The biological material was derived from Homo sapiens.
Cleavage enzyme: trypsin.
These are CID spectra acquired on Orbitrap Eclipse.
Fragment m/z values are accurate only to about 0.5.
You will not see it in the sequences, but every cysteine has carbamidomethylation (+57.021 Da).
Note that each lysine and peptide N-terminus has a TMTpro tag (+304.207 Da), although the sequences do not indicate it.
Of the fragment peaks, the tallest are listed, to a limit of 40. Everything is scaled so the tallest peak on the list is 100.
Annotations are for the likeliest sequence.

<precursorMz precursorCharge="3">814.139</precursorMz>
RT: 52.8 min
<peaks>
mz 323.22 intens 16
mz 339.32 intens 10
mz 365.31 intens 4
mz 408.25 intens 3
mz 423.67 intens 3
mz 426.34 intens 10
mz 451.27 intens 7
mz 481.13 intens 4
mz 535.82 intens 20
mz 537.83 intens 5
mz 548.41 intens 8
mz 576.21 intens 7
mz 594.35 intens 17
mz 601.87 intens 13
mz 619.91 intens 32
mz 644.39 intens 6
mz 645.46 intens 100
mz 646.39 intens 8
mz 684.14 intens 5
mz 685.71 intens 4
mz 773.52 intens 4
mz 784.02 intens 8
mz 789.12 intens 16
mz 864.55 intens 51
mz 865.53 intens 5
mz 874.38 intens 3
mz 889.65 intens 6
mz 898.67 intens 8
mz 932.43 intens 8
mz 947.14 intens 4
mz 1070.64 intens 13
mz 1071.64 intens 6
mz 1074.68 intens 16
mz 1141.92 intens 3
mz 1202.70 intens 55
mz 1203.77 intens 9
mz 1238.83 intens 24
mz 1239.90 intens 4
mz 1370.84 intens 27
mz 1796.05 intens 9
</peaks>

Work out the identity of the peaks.
y(1) 451.27
y(2) 548.41
y(3) 645.46
y(3)++ 323.22
y(4) 773.52
y(7) 1070.64
y(7)++ 535.82
y(8) 1141.92
y(9) 1238.83
y(9)++ 619.91
y(10)++ 684.14
y(12)++ 789.12
y(15)++ 932.43
b(6) 864.55
b(8) 1074.68
b(8)++ 537.83
b(9) 1202.70
b(9)++ 601.87
b(11) 1370.84
b(13)++ 784.02
b(15) 1796.05
b(15)++ 898.67
b(16)++ 947.14
b(15)-H2O++ 889.65
y(3) isotope 646.39
b(6) isotope 865.53
y(7) isotope 1071.64
b(9) isotope 1203.77
y(9) isotope 1239.90

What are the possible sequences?
TATGTQPLQPAPVTQPPK 0.99

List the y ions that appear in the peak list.
y1, y2, y3, y4, y7, y8, y9, y10, y12 and y15.

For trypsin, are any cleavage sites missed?
No.

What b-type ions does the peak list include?
b6, b8, b9, b11, b13, b15 and b16.